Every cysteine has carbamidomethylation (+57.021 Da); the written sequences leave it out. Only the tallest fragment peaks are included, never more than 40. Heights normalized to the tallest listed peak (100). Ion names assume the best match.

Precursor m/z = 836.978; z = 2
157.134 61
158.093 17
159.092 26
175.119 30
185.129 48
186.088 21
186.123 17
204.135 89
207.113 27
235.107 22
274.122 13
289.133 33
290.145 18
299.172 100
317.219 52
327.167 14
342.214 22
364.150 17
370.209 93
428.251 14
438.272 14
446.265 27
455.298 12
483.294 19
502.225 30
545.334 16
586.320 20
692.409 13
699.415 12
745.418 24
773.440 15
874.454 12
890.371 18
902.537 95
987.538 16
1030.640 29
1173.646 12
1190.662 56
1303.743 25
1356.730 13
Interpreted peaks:
299.172 → b3
902.537 → y8
370.209 → b4
204.135 → y2
157.134 → a2
1190.662 → y10
317.219 → y3
185.129 → b2
289.133 → internal-CK
1030.640 → y9
446.265 → y4
1303.743 → y11
342.214 → a4
186.088 → internal-NA
483.294 → b5
158.093 → internal-NA-28
186.123 → y2-18
545.334 → y5
428.251 → y4-18
1356.730 → b12
274.122 → internal-LC
455.298 → a5
1173.646 → y10-17
Leading candidate: ALNALCKPLFVELGK
Certainty: near certain, 99%
Molecular formula: C77H129N19O20S | Calculated monoisotopic mass: 1671.9382 Da | Explained intensity: 73% | Backbone bonds with an ion: 10 of 14 | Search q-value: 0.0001 | Precursor neutral mass: 1671.941 Da | Residues the ladder does not order: A1-L2, P8-F10, G14-K15

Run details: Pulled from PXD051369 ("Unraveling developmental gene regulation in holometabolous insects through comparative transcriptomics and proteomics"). The sample was sourced from Bombyx mori. Sample conditions: material: whole animal; time: egg, freshly laid (white); stage: egg. Digestion enzyme: trypsin. Precursors were fragmented using HCD; instrument: Orbitrap Exploris 480.